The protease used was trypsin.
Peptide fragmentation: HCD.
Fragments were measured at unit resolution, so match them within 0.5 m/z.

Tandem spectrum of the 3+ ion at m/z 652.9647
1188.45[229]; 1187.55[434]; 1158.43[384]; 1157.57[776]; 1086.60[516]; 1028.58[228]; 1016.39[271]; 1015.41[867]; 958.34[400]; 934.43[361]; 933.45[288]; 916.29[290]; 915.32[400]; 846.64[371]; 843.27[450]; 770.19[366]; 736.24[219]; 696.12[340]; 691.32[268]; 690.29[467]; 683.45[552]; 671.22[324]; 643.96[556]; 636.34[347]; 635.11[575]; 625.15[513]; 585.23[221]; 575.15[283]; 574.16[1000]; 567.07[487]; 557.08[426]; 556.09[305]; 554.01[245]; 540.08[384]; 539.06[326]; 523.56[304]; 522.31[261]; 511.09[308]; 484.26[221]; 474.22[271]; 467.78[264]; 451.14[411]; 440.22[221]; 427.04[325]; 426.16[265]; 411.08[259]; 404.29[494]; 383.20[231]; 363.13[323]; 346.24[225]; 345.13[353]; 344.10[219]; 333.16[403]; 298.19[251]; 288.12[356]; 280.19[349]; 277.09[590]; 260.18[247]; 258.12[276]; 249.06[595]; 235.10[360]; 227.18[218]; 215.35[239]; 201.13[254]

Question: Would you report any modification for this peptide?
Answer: No, none to report.

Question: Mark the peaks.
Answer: 333.16 y2 +WK; 404.29 y3 +A; 567.07 y4 +Y; 843.27 y6 +FE; 958.34 y7 +D; 1015.41 y8 +G; 1086.60 y9 +A; 1187.55 y10 +T; 643.96 y11^2+ +V; 288.12 b2 +WT; 574.16 b5 +NGD; 671.22 b6 +P; 770.19 b7 +V; 585.23 y10-18^2+; 260.18 a2; 696.12 y5 or b13^2+; 575.15 b5 13C; 1016.39 y8 13C; 1188.45 y10 13C

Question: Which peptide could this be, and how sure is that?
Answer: WTNGDPVTAGDFEYAWK
Probability correct: 0.99

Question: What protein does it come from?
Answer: Dipeptide-binding protein DppE (dppE, P26906), residues 114 to 130.

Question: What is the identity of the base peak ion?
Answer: You are looking at b5 at m/z 574.16, which corresponds to the first 5 residues (WTNGD), charge 1+.

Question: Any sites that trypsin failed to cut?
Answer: No.

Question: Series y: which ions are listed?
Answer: y2, y3, y4, y6, y7, y8, y9, y10 and y11.